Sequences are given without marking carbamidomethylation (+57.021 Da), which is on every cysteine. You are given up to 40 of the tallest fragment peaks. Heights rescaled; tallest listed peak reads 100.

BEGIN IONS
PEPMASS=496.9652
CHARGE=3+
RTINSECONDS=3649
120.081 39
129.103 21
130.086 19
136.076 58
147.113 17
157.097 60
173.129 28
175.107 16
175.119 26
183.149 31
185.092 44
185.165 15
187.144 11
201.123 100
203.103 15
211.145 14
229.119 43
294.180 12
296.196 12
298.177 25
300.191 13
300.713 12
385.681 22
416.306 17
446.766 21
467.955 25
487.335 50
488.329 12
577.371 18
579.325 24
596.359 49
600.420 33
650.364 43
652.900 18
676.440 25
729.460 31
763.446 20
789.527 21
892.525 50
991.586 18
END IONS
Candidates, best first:
1. SPISLVYEIALKR (99%)
Mass error: +1.7 ppm
Cleavages seen: 9 of 12
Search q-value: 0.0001
Taxon: Psylliodes chrysocephalus
Precursor neutral mass: 1487.874 Da
Stretches of unproven order: S4-L5, A10-K12
Fragment assignments: {"136.076": "imm Y", "157.097": "a2", "173.129": "internal IS-CO", "175.119": "y1", "183.149": "internal PI-CO", "185.092": "b2", "201.123": "internal IS", "211.145": "internal PI", "298.177": "b3", "300.191": "internal SLV", "300.713": "y5 2+", "446.766": "y7 2+", "467.955": "y12 3+", "487.335": "y4", "596.359": "y10 2+", "600.420": "y5", "652.900": "y11 2+", "729.460": "y6", "892.525": "y7", "991.586": "y8"}

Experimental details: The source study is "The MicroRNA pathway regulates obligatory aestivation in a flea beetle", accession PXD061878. Sampled organism(s): Psylliodes chrysocephalus. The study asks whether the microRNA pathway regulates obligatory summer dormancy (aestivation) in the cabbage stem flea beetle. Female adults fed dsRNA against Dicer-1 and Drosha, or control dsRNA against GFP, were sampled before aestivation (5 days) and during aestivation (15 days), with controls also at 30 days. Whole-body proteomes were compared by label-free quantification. Experimental condition: material: whole body, adult females (pool of 4). The enzyme used for digestion was trypsin. Precursors were fragmented using HCD; instrument: Q Exactive.